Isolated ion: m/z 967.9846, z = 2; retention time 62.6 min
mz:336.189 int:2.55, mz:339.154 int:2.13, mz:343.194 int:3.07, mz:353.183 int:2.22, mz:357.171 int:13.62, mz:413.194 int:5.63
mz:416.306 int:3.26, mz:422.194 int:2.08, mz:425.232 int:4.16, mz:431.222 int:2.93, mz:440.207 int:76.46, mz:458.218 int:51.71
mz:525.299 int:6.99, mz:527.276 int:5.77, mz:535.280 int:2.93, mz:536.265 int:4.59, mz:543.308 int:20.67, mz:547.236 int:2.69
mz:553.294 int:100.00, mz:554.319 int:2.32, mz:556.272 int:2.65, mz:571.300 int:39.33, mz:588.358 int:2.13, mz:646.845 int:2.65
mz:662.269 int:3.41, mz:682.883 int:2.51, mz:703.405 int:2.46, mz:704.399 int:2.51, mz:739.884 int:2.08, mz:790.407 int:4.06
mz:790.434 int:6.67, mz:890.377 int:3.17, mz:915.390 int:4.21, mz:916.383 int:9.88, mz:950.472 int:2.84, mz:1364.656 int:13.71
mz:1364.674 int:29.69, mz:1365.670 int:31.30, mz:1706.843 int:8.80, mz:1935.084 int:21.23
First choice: DLQTIPADQYSDLLQSK [90%]
Mods: none | Elemental formula: C84H135N21O31 | Calculated mass: 1933.9633 Da | Precursor error: -4.5 ppm | Share of listed intensity explained: 76% | Bond coverage: 7 of 16 | Observed mass: 1933.955 Da | Specificity: one end was not made by the enzyme | Order taken from the database: D1-L2, P6-Y10, L13-K17
Peak assignments:
* 343.194 = internal-LQT
* 357.171 = b3
* 440.207 = b4-H2O
* 458.218 = b4
* 543.308 = a5
* 553.294 = b5-H2O
* 571.300 = b5
* 588.358 = y5
* 662.269 = internal-PADQYS
* 703.405 = y6
* 790.434 = y7
* 1364.674 = y12
* 1365.670 = y12 isotope
* 1706.843 = y15

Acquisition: Peptides were produced with trypsin as the protease.